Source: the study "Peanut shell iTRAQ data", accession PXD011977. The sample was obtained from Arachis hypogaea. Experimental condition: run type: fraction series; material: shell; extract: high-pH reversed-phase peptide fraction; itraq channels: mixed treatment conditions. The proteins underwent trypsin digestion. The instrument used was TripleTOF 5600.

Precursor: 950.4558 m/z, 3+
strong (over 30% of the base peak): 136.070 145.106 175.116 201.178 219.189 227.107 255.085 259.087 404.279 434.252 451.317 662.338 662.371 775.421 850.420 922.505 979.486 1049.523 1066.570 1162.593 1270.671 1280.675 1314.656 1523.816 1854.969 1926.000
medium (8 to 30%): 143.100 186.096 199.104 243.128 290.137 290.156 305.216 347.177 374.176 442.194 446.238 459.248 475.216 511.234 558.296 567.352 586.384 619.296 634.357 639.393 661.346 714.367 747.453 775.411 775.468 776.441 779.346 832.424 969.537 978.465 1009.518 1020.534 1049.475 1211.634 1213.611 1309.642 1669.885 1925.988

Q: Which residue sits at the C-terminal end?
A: That is arginine (R).

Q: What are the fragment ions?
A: 175.116 y(1), 434.252 b(1), 446.238 int(AFQV), 475.216 int(FTPE), 662.338 b(4), 775.421 b(5), 922.505 b(6), 978.465 y(8), 1009.518 b(7), 1049.475 y(9), 1049.523 b(8)-17, 1162.593 y(10), 1213.611 b(9), 1309.642 y(11), 1314.656 b(10)

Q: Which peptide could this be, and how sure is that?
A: [iTRAQ8plex]-EGGNIFSGFTPEFLAQAFQVDDR (prob. 0.99)